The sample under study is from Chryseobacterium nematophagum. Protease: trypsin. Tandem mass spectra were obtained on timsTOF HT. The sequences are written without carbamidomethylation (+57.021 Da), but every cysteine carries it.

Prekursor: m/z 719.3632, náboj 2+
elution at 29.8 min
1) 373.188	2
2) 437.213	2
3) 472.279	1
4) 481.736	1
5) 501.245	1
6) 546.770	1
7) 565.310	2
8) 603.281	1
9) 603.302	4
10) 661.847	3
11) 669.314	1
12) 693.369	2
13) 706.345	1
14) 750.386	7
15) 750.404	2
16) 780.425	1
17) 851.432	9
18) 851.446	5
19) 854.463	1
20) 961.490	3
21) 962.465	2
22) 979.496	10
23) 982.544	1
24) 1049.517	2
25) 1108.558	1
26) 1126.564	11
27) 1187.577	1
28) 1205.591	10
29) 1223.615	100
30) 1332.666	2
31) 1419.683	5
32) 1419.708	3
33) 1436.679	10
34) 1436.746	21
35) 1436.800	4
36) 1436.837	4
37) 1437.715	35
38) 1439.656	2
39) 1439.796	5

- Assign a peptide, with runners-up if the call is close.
  DVPFQTGQKFDR
Confidence in the match: 0.99

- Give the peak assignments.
  437.213 → y3
565.310 → y4
693.369 → y5
750.386 → y6
851.432 → y7
979.496 → y8
1126.564 → y9
1223.615 → y10
661.847 → y11++
961.490 → y8-H2O
962.465 → y8-NH3
481.736 → y8-NH3++
1108.558 → y9-H2O
603.302 → y10-H2O++
1437.715 → prec
373.188 → int PFQ